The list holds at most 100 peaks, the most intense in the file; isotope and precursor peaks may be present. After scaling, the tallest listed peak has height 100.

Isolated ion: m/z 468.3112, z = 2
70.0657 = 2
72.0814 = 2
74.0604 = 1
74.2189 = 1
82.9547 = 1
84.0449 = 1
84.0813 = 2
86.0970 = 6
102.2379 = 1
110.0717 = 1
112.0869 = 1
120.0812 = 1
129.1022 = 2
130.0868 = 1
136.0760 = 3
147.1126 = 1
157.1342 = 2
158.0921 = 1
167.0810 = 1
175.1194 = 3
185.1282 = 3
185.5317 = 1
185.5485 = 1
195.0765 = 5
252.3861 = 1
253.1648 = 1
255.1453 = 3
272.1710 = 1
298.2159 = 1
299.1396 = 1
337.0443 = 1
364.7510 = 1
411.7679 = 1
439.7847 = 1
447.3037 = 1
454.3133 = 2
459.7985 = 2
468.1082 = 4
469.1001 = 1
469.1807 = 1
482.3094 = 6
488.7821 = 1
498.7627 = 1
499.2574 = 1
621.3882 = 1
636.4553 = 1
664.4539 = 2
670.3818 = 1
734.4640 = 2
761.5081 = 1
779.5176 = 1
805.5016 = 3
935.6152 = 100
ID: IALRPIPR (0.99)
Modified residues: none
Elemental formula: C43H78N14O9
Monoisotopic mass: 934.6076 Da
Error: +0.2 ppm
Cleavages seen: 6 of 7
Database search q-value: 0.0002
Protein match: RRM domain-containing protein (SMACR_04785, A0A8S9A4D6)
Position in protein: 261-268
Taxon: Sordaria macrospora
Measured neutral mass: 934.608 Da
Order taken from the database: P5-I6
Peaks accounted for:
* 70.0657 = imm. P
* 86.0970 = imm. L/I
* 112.0869 = imm. R-NH3
* 157.1342 = a2
* 158.0921 = y1-NH3
* 175.1194 = y1
* 185.1282 = b2
* 255.1453 = y2-NH3
* 272.1710 = y2
* 298.2159 = b3
* 411.7679 = y7(2+)
* 454.3133 = b4
* 459.7985 = precursor-NH3(2+)
* 482.3094 = y4
* 621.3882 = y5-NH3
* 636.4553 = a6
* 664.4539 = b6
* 734.4640 = y6-NH3
* 761.5081 = b7
* 805.5016 = y7-NH3
* 935.6152 = precursor

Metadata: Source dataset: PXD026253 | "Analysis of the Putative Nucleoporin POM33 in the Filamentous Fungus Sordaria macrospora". The material is from Sordaria macrospora. Experimental condition: material: mycelium; medium: biomalt maize medium (BMM), liquid; time: 3 days growth; extract: anti-TagRFP-T pulldown, in-gel tryptic digest. Digestion protease: trypsin. Run on Q Exactive HF. Note that fragments of known charge are reported as if singly charged.